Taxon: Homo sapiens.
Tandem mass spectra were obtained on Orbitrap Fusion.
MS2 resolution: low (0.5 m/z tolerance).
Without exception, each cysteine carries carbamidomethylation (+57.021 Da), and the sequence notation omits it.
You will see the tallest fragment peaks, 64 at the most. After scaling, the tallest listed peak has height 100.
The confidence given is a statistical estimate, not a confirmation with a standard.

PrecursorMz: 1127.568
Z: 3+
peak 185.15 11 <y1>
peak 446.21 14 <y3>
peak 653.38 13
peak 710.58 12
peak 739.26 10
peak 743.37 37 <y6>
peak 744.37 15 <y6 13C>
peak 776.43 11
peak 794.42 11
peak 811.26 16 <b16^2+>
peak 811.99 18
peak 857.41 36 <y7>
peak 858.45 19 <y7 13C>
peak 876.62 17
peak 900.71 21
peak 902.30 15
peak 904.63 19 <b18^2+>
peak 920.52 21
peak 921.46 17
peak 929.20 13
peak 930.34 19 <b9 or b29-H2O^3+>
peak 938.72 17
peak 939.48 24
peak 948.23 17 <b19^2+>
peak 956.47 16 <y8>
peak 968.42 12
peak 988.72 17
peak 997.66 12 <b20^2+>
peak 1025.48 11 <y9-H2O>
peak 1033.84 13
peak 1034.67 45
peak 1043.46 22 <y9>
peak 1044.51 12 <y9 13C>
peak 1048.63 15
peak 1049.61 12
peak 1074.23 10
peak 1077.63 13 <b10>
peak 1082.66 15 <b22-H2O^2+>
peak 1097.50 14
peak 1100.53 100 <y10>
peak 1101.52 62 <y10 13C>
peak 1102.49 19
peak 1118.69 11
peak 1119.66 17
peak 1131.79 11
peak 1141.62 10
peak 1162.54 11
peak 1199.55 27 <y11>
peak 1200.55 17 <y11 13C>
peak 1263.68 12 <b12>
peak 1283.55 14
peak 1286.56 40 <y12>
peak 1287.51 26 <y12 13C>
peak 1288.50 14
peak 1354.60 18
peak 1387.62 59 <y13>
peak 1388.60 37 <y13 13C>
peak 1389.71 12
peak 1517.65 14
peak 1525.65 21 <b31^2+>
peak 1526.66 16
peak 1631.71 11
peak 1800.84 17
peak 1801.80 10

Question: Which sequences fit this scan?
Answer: LK[Label:13C(6)15N(2)]TEQGGAHFSVSSLAEGSVTSVGSVNPAENFR[Label:13C(6)15N(4)] (prob. 0.99)

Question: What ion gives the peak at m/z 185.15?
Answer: It is y1 at m/z 185.15: the last residue (R), charge 1+.

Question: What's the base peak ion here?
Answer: m/z 1100.53 corresponds to y10, i.e. the last 10 residues (GSVNPAENFR), charge 1+.

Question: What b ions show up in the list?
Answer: b10, b12, b16, b18, b19, b20 and b31.